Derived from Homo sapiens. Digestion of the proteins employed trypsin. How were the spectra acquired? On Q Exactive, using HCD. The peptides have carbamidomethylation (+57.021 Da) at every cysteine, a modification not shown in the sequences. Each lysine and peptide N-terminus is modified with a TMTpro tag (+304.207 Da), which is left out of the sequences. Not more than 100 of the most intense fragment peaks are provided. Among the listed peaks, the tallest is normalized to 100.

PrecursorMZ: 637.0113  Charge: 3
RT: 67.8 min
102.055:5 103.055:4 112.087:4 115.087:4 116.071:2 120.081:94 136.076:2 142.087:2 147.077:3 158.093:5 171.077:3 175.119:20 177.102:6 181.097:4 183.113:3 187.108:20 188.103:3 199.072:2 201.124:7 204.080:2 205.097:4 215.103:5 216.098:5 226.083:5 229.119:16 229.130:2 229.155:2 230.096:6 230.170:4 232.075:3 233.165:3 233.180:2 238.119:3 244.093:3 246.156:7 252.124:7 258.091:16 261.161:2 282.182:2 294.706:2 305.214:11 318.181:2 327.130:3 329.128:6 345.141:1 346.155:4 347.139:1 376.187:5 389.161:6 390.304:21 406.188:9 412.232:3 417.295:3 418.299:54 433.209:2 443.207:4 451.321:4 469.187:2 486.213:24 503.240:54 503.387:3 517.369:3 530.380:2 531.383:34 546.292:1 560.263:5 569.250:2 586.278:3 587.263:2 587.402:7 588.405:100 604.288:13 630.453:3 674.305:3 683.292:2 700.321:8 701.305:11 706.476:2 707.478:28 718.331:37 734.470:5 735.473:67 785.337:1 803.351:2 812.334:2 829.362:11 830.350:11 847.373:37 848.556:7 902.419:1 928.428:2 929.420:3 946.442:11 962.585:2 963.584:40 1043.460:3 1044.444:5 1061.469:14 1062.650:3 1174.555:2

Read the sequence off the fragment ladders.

Precursor: m/z 637.0113; charge: 3+; neutral mass: 1908.012 Da.

y ladder (C-terminus first), start = water + proton (19.018):
y1 175.119: +156.101 = R
y2 246.156: +71.037 = A
y3 406.188: +160.032 = C(+57.02)
y4 503.240: +97.052 = P
y5 604.288: +101.048 = T
y6 718.331: +114.043 = N
y7 847.373: +129.042 = E
y8 946.442: +99.069 = V
y9 1061.469: +115.027 = D
y10 1174.555: +113.086 = L/I
What is left from the last y ion to MH+: 734.46 = residues not identified by this step

Series: b; read from: N-terminus; start: a proton (1.007):
b1 418.299: +417.292 = L/I with the terminal +304.21
b2 531.383: +113.084 = L/I
b3 588.405: +57.022 = G
b4 735.473: +147.068 = F
b5 848.556: +113.083 = L/I
b6 963.584: +115.028 = D
b7 1062.650: +99.066 = V

For the matched peptide, LLGFLDVENTPCAR, the calculated mass is 1908.010 Da. Telling L from I takes more than these masses.

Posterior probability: 0.99
Fragment ions: 588.405 [b3]; 120.081 [Imm-F]; 735.473 [b4]; 418.299 [b1]; 503.240 [y4]; 963.584 [b6]; 718.331 [y6]; 847.373 [y7]; 531.383 [b2]; 707.478 [a4]; 486.213 [y4-17]; 390.304 [a1]; 187.108 [internal DV-28]; 175.119 [y1]; 258.091 [internal PC]; 229.119 [internal LD]; 1061.469 [y9]; 604.288 [y5]; 830.350 [y7-17]; 946.442 [y8]; 305.214 [cleaved tag]; 701.305 [y6-17]; 829.362 [y7-18]; 406.188 [y3]; 700.321 [y6-18]; 201.124 [internal LD-28]; 848.556 [b5]; 246.156 [y2]; 252.124 [y4^2]; 329.128 [internal PCA]; 230.096 [internal PC-28]; 389.161 [y3-17]; 177.102 [internal GF-28]; 1044.444 [y9-17]; 158.093 [y1-17]; 216.098 [internal NT]; 226.083 [internal EN-18]; 215.103 [internal DV]; 102.055 [Imm-E]; 376.187 [internal FLD]; 205.097 [internal GF]; 112.087 [Imm-R-17]; 233.165 [internal FL-28]; 244.093 [internal EN]; 929.420 [y8-17]; 1043.460 [y9-18]; 503.387 [a2]; 1062.650 [b7]; 232.075 [internal CA]; 327.130 [internal ENT-18]; 188.103 [internal NT-28]; 586.278 [y5-18]; 261.161 [internal FL]; 928.428 [y8-18]; 318.181 [internal LGF]; 433.209 [internal GFLD]; 1174.555 [y10]; 204.080 [internal CA-28]; 229.130 [y2-17]; 587.263 [y5-17]; 345.141 [internal ENT]